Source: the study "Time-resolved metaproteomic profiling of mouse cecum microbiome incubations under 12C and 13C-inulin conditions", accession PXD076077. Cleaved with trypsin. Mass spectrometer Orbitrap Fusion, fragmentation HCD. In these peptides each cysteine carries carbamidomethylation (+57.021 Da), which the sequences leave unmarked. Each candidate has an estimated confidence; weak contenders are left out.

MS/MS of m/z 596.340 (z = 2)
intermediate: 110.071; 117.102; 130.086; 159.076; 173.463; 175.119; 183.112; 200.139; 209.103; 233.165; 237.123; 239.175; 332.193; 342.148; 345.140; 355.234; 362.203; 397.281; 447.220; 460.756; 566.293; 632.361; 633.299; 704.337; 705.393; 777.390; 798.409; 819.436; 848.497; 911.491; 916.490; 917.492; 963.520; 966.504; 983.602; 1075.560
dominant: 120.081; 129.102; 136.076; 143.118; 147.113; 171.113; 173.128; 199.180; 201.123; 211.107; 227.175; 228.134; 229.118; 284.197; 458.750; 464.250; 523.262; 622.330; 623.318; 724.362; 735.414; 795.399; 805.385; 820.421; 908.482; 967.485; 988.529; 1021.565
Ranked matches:
#1 AVLLATGGFGASK	highly likely, 85%
#2 AVILATGGFGASK	less likely, 10%
Leucine and isoleucine cannot be told apart here.
Mods: none; Chemical formula: C54H90N14O16; Monoisotopic mass: 1190.6659 Da; Share of listed intensity explained: 36%; Cleavages seen: 8 of 12; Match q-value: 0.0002; Neutral mass: 1190.665 Da; Order not fixed by the main ion series: A1-V2, G8-F9, G10-S12
Peak assignments (first sequence): imm F 120.08, y1-H2O 129.10, y1-NH3 130.09, a2 143.12, y1 147.11, b2 171.11, b3 284.20, y4 362.20, b4 397.28, y6 566.29, y7 623.32, y8 724.36, y9-H2O 777.39, y9 795.40, y10 908.48, y11 1021.57